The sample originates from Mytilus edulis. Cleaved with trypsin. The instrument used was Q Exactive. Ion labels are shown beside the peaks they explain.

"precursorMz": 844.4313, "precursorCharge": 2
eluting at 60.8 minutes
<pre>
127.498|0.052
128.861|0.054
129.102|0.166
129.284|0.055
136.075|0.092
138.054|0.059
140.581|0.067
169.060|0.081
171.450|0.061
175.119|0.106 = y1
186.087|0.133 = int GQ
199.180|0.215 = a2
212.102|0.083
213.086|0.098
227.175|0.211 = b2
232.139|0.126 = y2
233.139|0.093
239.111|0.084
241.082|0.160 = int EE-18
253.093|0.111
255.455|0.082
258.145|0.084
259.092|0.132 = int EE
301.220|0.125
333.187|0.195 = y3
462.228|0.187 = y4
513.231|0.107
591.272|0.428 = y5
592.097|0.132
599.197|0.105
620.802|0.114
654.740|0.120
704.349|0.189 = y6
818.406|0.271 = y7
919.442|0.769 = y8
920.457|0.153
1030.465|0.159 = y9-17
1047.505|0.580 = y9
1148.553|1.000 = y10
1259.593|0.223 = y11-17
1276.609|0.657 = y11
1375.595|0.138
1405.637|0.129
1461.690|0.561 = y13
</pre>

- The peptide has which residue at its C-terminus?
  R, arginine.

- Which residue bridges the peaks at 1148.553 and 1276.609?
  A gap of 128.056 fits glutamine (Q), residue mass 128.059.

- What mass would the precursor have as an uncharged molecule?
  Subtract 1.00728 from the m/z and multiply the result by 2: 1686.848 Da.

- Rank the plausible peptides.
  ILGQQTQTNLEETGR
Estimated probability: 0.99

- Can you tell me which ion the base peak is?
  It is y10 at m/z 1148.553: the last 10 residues (TQTNLEETGR), charge 1+.

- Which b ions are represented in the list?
  b2.